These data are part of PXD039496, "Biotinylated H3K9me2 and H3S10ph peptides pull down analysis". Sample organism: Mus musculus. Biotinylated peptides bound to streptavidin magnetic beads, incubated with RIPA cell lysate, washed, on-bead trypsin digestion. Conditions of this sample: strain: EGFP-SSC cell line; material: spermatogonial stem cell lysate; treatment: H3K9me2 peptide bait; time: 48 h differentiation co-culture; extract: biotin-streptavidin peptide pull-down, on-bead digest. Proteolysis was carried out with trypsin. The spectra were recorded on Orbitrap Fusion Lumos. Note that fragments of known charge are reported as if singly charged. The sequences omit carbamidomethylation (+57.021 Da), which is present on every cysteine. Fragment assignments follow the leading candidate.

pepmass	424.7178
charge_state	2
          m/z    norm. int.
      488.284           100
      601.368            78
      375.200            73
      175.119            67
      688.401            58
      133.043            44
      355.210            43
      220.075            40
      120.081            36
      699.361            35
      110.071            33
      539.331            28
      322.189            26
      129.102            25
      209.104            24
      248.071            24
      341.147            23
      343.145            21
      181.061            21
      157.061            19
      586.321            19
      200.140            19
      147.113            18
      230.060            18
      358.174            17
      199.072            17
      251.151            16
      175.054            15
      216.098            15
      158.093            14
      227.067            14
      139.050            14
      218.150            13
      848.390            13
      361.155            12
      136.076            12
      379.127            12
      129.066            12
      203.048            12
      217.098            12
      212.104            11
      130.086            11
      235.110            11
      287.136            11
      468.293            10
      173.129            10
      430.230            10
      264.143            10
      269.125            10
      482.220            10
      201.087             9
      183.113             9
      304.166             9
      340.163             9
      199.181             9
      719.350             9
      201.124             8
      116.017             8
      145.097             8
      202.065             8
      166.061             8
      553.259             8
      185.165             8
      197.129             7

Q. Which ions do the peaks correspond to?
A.
488.28 → y4
601.37 → y5
375.20 → y3
175.12 → y1
688.40 → y6
133.04 → a1
220.08 → a2
248.07 → b2
343.15 → b3-H2O
230.06 → b2-H2O
358.17 → y3-NH3
158.09 → y1-NH3
361.16 → b3
287.14 → y2-NH3
173.13 → int. SL-CO
201.09 → int. AE
183.11 → int. SL-H2O
304.17 → y2
201.12 → int. SL

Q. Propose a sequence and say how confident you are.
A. CSLIAER - high, 99%